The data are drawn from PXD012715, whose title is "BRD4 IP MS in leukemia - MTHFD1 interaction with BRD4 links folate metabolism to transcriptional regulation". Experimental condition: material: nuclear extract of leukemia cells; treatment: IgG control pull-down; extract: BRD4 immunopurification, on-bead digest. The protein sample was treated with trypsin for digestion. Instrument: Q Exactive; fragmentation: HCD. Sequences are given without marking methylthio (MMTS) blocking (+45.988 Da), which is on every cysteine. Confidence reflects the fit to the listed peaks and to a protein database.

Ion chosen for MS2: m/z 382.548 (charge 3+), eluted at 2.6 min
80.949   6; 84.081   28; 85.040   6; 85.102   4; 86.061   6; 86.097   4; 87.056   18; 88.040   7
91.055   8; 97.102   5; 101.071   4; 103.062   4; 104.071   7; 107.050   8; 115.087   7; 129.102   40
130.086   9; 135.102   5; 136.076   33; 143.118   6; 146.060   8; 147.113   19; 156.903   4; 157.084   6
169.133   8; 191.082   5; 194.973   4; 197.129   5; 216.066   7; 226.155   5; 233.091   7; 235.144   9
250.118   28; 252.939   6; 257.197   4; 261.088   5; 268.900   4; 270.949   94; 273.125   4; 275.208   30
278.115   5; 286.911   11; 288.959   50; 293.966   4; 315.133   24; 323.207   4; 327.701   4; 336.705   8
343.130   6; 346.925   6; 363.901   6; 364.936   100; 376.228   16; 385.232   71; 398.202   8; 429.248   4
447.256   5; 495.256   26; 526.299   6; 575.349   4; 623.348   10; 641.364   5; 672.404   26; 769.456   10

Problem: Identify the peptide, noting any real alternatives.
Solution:
1. NYVPPKGDKK (0.99)

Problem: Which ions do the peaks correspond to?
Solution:
* 84.081 = Imm-K-17
* 87.056 = a1
* 88.040 = Imm-D
* 129.102 = y1-18
* 130.086 = y1-17
* 136.076 = Imm-Y
* 147.113 = y1
* 250.118 = a2
* 257.197 = y2-18
* 261.088 = b2-17
* 275.208 = y2
* 278.115 = b2
* 323.207 = int. PPK
* 327.701 = y6-18^2
* 336.705 = y6^2
* 376.228 = y7-18^2
* 385.232 = y7^2
* 398.202 = int. PKGD
* 429.248 = y4-18
* 447.256 = y4
* 495.256 = int. PPKGD
* 526.299 = int. PKGDK
* 575.349 = y5
* 623.348 = int. PPKGDK
* 672.404 = y6
* 769.456 = y7